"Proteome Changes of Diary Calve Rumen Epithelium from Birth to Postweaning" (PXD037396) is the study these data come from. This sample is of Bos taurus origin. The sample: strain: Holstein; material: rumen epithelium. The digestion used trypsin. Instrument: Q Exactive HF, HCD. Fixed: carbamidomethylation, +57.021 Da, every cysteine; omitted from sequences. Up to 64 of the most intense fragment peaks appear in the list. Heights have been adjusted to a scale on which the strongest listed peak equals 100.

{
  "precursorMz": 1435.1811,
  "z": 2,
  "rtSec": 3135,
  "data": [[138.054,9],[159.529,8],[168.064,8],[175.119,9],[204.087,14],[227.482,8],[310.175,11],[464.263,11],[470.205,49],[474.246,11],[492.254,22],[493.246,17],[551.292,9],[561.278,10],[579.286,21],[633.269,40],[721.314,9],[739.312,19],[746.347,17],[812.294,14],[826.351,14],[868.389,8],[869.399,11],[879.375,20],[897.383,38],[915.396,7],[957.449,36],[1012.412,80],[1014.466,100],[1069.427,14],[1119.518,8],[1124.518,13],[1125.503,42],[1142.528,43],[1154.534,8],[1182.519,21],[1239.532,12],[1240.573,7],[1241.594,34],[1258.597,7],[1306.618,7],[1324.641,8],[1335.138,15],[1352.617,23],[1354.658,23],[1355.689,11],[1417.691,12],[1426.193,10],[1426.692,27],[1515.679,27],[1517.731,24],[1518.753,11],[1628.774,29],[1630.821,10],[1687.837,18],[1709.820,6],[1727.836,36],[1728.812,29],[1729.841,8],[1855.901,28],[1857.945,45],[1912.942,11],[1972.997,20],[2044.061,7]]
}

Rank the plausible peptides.
SLGPHSCSAN(+0.98)GLGLYLVQGPNLYCYK (confident)

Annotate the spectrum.
310.175 y2, 470.205 y3, 633.269 y4, 746.347 y5, 957.449 y7, 1014.466 y8, 1142.528 y9, 1241.594 y10, 1354.658 y11, 1517.731 y12, 1630.821 y13, 1687.837 y14, 1857.945 y16, 1972.997 y17, 1306.618 y23 2+, 1335.138 y24 2+, 492.254 b5, 579.286 b6, 739.312 b7, 826.351 b8, 897.383 b9, 1012.412 b10, 1069.427 b11, 1182.519 b12, 1239.532 b13, 1352.617 b14, 1515.679 b15, 1628.774 b16, 1727.836 b17, 1855.901 b18, 1912.942 b19, 1125.503 y9-NH3, 474.246 b5-H2O, 561.278 b6-H2O, 721.314 b7-H2O, 879.375 b9-H2O, 1709.820 b17-H2O, 464.263 a5, 551.292 a6, 1426.193 precursor-H2O 2+, 1426.692 precursor-NH3 2+

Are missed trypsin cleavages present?
No site was missed.

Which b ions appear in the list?
b5, b6, b7, b8, b9, b10, b11, b12, b13, b14, b15, b16, b17, b18 and b19.

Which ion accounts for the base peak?
The peak at m/z 1014.466 is assigned to y8, which represents the last 8 residues (GPNLYCYK), charge 1+.